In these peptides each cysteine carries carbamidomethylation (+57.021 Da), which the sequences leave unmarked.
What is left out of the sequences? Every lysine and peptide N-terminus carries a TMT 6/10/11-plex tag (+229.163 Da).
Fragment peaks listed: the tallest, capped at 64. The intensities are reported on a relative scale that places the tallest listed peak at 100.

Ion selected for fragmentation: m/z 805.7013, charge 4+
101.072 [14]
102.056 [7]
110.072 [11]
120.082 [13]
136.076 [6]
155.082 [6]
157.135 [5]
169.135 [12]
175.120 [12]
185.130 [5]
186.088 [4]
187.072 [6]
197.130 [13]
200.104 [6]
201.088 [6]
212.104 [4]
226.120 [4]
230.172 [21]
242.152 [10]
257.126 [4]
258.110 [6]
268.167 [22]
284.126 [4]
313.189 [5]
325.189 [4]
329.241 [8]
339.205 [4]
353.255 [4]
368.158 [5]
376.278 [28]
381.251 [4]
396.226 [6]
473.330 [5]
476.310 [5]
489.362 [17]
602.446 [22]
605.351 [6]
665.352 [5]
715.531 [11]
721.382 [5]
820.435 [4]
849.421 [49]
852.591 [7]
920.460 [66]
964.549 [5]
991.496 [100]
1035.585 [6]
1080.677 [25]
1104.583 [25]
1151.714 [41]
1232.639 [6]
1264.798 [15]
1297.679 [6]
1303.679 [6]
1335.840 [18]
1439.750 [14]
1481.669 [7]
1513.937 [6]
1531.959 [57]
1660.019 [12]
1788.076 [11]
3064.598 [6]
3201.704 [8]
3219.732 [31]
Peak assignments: 101.07 = immonium Q, 102.06 = immonium E, 110.07 = immonium H, 120.08 = immonium F, 157.14 = int AL-CO, 169.14 = int PV-CO, 185.13 = int AL, 186.09 = int GAG, 187.07 = int EG, 197.13 = int PV, 200.10 = int QA, 201.09 = int EA, 226.12 = int GAP, 230.17 = tag ion, 242.15 = int LQ, 257.13 = int GAGA, 258.11 = int AEG, 268.17 = int APV, 313.19 = int ALQ, 325.19 = int GAPV, 329.24 = b1, 339.21 = int APVA, 376.28 = y1, 381.25 = int PVAI, 476.31 = b2, 489.36 = y2, 602.45 = y3, 605.35 = b3, 715.53 = y4, 849.42 = b5, 852.59 = y5, 920.46 = b6, 991.50 = b7, 1080.68 = y8, 1104.58 = b8, 1151.71 = y9, 1232.64 = b9, 1264.80 = y10, 1303.68 = b10, 1335.84 = y11, 1531.96 = y13, 1660.02 = y15, 1788.08 = y17
First choice: VFEDEAALQAEGAGAPVAIAGGNHLLLK [99%]
Molecular formula: C139[13C]8H237N35[15N]2O43 | Monoisotopic mass: 3218.7705 Da | Explained intensity: 82% | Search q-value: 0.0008 | Organism: Cupriavidus necator | Neutral mass: 3218.776 Da | Stretches of unproven order: D4-E5, G12-A13, G14-A15, P16-V17, G21-N23

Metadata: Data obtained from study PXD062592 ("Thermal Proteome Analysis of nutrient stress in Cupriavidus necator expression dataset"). Origin (species): Cupriavidus necator H16. Protease for the digest: trypsin. Tandem mass spectra were obtained on Q Exactive. Fragments with a clear isotope pattern were recalculated as singly charged ions.